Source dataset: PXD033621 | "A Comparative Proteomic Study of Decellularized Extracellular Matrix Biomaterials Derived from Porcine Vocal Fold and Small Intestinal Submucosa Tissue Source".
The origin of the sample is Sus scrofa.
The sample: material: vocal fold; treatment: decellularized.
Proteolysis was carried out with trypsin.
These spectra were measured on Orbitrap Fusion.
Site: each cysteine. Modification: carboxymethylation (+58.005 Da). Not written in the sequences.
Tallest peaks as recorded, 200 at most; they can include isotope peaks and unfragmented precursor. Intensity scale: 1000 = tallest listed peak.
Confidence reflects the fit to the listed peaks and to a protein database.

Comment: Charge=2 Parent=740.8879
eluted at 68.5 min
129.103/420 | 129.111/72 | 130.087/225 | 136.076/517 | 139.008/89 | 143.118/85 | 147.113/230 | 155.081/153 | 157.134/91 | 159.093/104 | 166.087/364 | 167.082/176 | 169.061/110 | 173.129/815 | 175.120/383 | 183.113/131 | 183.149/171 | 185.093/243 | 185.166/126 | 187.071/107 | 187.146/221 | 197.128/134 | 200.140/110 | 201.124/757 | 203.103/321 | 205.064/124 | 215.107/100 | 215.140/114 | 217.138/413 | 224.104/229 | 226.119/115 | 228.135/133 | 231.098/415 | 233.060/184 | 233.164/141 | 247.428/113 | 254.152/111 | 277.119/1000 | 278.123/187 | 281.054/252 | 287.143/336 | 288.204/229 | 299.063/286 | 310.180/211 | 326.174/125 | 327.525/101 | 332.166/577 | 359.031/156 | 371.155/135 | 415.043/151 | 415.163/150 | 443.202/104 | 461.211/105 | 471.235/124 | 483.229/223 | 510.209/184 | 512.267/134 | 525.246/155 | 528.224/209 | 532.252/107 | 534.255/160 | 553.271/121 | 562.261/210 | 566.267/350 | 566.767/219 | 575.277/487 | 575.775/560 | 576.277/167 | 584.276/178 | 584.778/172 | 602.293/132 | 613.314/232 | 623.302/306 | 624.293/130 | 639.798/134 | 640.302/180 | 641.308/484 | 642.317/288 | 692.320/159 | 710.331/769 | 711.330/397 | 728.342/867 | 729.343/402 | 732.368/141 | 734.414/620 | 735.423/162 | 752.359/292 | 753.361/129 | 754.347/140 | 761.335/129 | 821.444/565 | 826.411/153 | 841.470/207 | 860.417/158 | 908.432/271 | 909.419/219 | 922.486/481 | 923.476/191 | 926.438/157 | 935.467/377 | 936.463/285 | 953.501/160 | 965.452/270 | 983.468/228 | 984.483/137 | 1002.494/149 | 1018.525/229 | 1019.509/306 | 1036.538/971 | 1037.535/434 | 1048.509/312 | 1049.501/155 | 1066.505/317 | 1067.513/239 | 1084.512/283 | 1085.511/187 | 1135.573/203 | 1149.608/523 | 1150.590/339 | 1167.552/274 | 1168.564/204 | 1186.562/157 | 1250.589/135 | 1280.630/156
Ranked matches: {"SLMINTSPVEVYK": "confident"}
Theoretical neutral mass: 1479.7643 Da
Matched intensity: 27%
Backbone bonds with an ion: 8 of 12
Precursor neutral mass: 1479.761 Da
Peak assignments: 1036.538 = y9, 173.129 = a2, 201.124 = b2, 734.414 = y6, 332.166 = b3, 821.444 = y7, 1149.608 = y10, 136.076 = Y immonium, 922.486 = y8, 1037.535 = y9 isotope, 129.103 = y1-H2O, 1019.509 = y9-NH3, 147.113 = y1, 1018.525 = y9-H2O, 130.087 = y1-NH3, 310.180 = y2, 735.423 = y6 isotope, 826.411 = b8-H2O, 732.368 = p-NH3++, 183.113 = b2-H2O, 326.174 = internal PVE